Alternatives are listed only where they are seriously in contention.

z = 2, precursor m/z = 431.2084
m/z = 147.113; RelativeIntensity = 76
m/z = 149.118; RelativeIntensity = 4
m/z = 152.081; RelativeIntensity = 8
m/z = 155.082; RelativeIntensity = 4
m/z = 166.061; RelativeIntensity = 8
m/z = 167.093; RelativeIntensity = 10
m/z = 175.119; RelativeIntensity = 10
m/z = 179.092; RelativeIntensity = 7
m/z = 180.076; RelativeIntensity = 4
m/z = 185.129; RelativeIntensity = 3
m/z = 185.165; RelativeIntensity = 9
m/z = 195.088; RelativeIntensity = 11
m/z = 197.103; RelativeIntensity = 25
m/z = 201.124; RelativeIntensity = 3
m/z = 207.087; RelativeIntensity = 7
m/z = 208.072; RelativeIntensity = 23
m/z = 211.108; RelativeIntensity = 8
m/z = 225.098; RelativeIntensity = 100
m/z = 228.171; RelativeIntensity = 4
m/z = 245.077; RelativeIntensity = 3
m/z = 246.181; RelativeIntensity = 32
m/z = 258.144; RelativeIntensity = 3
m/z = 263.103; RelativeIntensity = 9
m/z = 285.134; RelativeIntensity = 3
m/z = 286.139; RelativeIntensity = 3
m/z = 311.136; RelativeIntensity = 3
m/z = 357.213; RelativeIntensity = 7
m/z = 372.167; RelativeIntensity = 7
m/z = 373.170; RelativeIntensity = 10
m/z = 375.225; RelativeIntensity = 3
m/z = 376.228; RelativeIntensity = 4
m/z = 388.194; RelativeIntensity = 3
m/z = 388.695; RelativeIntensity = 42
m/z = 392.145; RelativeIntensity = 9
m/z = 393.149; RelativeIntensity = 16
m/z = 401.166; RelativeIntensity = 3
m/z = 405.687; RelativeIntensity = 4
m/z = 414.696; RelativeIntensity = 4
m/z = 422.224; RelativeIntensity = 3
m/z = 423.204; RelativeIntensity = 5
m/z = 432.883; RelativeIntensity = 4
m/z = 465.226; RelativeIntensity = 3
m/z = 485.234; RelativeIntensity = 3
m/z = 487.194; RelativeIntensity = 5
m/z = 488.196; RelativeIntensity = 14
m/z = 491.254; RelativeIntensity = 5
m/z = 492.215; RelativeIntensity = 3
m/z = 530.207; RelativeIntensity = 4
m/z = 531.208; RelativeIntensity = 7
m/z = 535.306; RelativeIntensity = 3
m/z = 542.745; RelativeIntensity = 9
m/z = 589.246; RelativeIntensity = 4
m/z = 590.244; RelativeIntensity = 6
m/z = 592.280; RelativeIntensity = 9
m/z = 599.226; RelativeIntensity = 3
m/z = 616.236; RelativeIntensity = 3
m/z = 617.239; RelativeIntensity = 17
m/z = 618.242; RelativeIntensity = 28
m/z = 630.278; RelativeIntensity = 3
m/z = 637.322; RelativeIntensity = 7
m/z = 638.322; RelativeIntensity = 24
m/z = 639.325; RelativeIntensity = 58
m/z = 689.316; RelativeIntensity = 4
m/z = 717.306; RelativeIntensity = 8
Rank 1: SHFDEVK
Match probability: 95%
Formula: C38H56N10O13; Monoisotopic mass: 860.4028 Da; Matched intensity: 39%; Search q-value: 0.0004; Source protein: Serine-protein kinase ATM (ATM, Q13315); Position in protein: 1263-1269; Species: Homo sapiens; Observed mass: 860.402 Da
Matched peaks:
| m/z | ion |
|---|---|
| 147.11 | y1 |
| 197.10 | a2 |
| 207.09 | b2-18 |
| 225.10 | b2 |
| 228.17 | y2-18 |
| 246.18 | y2 |
| 357.21 | y3-18 |
| 372.17 | b3 |
| 375.23 | y3 |
| 392.15 | int. FDE |
| 487.19 | b4 |
| 616.24 | b5 |
| 637.32 | y5 |

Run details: In terms of species, the sample is from Homo sapiens. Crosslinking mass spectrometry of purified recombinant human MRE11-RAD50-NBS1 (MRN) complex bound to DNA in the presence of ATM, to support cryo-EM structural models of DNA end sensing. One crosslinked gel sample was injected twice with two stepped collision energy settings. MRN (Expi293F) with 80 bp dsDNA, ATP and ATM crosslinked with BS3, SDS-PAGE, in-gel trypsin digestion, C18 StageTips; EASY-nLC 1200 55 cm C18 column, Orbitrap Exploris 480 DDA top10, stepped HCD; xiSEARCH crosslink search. The sample was digested using trypsin. Data acquired on Orbitrap Exploris 480. Fragment peaks have been charge-reduced to 1+ wherever their charge could be determined.